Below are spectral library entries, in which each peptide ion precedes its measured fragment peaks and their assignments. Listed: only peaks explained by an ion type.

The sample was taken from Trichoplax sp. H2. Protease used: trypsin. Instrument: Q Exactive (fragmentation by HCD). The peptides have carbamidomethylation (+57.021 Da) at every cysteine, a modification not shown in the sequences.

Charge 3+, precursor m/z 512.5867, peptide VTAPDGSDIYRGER
136.076,148 = immonium Y
173.128,324 = a2
175.119,272 = y1
183.113,779 = b2-18
185.092,45 = int(PD-28)
201.123,300 = b2
213.087,39 = int(PD)
229.118,53 = int(DI)
254.150,267 = b3-18
397.219,188 = y6(2+)
422.201,390 = y11(3+)
526.759,953 = y9(2+)
584.275,287 = y10(2+)
623.792,89 = y11-18(2+)
632.799,999 = y11(2+)
668.316,383 = y12(2+)
718.841,215 = y13(2+)
P(correct): 99%

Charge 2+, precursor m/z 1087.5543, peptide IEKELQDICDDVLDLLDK
262.140,712 = y2
357.214,216 = y3-18
371.230,218 = b3
375.224,842 = y3
482.261,579 = b4-18
488.307,999 = y4
500.271,776 = b4
603.334,694 = y5
613.356,681 = b5
716.421,210 = y6
741.407,216 = b6
856.441,259 = b7
966.482,733 = y16(2+)
969.522,235 = b8
1045.557,270 = y9
1205.561,972 = y10
1318.657,779 = y11
1433.688,692 = y12
1544.708,261 = y13-17
1561.745,206 = y13
1571.741,197 = b13
1674.814,218 = y14
P(correct): 90%